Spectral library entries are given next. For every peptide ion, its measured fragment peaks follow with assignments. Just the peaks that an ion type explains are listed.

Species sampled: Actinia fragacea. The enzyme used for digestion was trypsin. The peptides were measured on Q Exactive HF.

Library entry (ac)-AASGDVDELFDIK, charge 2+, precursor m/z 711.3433
114.05	0.15 b1
120.08	0.11 F immonium
129.10	0.12 y1-H2O
130.09	0.15 y1-NH3
131.08	0.12 internal AS-CO
141.07	0.05 internal AS-H2O
145.06	0.10 internal SG
147.11	0.36 y1
159.08	0.17 internal AS
185.09	1.00 b2
187.11	0.09 internal DV-CO
215.10	0.06 internal DV
242.18	0.05 y2-H2O
244.13	0.18 a3
245.08	0.13 internal DE
254.11	0.19 b3-H2O
260.09	0.58 internal SGD
260.20	0.46 y2
263.10	0.05 internal FD
272.12	0.25 b3
311.13	0.18 b4-H2O
331.12	0.46 internal ASGD
344.14	0.07 internal VDE
358.16	0.17 internal DEL
359.15	0.07 internal SGDV
375.22	0.36 y3
376.19	0.12 internal LFD
426.16	0.11 b5-H2O
444.17	0.25 b5
459.17	0.06 internal DVDE
505.23	0.10 internal DELF
522.29	0.42 y4
543.24	0.07 b6
635.37	0.26 y5
746.40	0.04 y6-H2O
764.41	0.25 y6
879.44	0.80 y7
978.51	0.36 y8
1093.54	0.23 y9
1150.56	0.47 y10
1237.59	0.21 y11
Conf.: 0.99

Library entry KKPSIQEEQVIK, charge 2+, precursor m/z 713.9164
101.07	0.07 Q immonium
101.11	0.08 a1
129.10	0.78 y1-H2O
130.09	0.11 y1-NH3
147.11	0.26 y1
240.17	0.10 b2-NH3
257.20	0.20 b2
260.20	0.09 y2
585.82	0.36 y10²⁺
649.87	0.22 y11²⁺
873.46	0.10 y7
986.54	0.07 y8
1073.58	0.11 y9
1170.63	1.00 y10
Conf.: 0.99

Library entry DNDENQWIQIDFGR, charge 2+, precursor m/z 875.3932
101.07	0.37 Q immonium
120.08	0.51 F immonium
159.09	0.18 W immonium
175.12	0.20 y1
214.15	0.17 internal IQ-CO
232.14	0.19 y2
242.15	0.19 internal IQ
345.10	0.31 b3
379.21	0.70 y3
494.23	0.53 y4
716.24	0.16 b6
735.38	0.88 y6
848.46	1.00 y7
885.30	0.20 b7-NH3
1034.54	0.84 y8
1276.63	0.41 y10
Conf.: 0.99

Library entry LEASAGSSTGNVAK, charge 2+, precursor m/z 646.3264
102.06	0.07 E immonium
129.10	0.10 y1-H2O
130.09	0.03 y1-NH3
131.08	0.06 internal AS-CO
147.11	0.10 y1
159.08	0.10 internal AS
183.08	0.03 internal EA-H2O
201.09	0.04 internal EA
212.10	0.07 internal ASA-H2O
215.14	0.68 a2
216.10	0.03 internal SAG
218.15	0.10 y2
230.11	0.03 internal ASA
243.13	1.00 b2
270.11	0.06 internal EAS-H2O
287.13	0.03 internal ASAG
288.12	0.04 internal EAS
314.17	0.22 b3
317.22	0.04 y3
359.15	0.03 internal EASA
383.19	0.11 b4-H2O
401.20	0.06 b4
431.26	0.04 y4
454.23	0.03 b5-H2O
488.28	0.09 y5
516.26	0.03 y12-H2O²⁺
589.33	0.10 y6
676.36	0.19 y7
763.39	0.16 y8
802.40	0.05 y9-H2O
803.39	0.04 y9-NH3
820.41	0.76 y9
873.44	0.03 y10-H2O
891.45	0.38 y10
960.47	0.03 y11-H2O
978.48	0.48 y11
1031.51	0.06 y12-H2O
1032.50	0.04 y12-NH3
1049.52	0.63 y12
1178.56	0.05 y13
Conf.: 0.99